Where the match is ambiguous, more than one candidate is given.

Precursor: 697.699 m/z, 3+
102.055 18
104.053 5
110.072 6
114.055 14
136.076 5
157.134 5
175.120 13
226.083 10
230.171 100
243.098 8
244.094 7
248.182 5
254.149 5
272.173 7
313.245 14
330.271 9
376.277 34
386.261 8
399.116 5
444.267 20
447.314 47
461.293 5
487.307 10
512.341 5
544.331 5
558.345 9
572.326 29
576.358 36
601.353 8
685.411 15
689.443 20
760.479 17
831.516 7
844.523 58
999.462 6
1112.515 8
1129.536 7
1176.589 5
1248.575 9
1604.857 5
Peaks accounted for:
- y1, 376.277
- y2, 447.314
- y3, 576.358
- y4, 689.443
- y5, 760.479
- y6, 831.516
- b1, 114.055
- b2, 243.098
- b8, 1129.536
- y3-H2O, 558.345
- b8-NH3, 1112.515
- NEK[TMT6plex] internal, 601.353
- Imm-E, 102.055
- Imm-M, 104.053
- cleaved tag, 230.171
What it could be: {"[Acetyl]-AENGDNEK[TMT6plex]MAALEAK[TMT6plex]": 0.99}
Modifications: acetylation on the N-terminus, a TMT 6/10/11-plex tag on K8 and a TMT 6/10/11-plex tag on K15; Theoretical neutral mass: 2090.0720 Da; Bond coverage: 9 of 14; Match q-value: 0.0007; From protein: Lupus La protein (SSB, P05455); Position in protein: 2-16; Taxon: Homo sapiens

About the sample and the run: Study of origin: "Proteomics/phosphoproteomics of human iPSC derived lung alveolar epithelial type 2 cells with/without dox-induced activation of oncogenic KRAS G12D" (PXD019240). Sample from Homo sapiens. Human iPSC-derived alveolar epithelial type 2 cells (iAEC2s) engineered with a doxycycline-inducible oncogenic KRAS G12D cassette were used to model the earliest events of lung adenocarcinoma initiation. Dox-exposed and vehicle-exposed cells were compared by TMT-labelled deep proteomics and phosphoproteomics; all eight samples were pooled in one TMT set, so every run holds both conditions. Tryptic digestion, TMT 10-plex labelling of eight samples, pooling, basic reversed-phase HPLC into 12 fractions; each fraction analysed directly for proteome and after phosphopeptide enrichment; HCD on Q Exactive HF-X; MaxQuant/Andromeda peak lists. The sample: strain: iPSC line with NKX2-1 GFP and SFTPC tdTomato reporters; material: iPSC-derived alveolar epithelial type 2 cells; genotype: doxycycline-inducible KRAS G12D in AAVS1; extract: whole proteome; tmt mix: doxycycline vs vehicle. The digestion used trypsin. Instrument for these spectra: Q Exactive HF-X. Peaks come from MaxQuant's processed lists, in which most multiply charged fragments are given as 1+.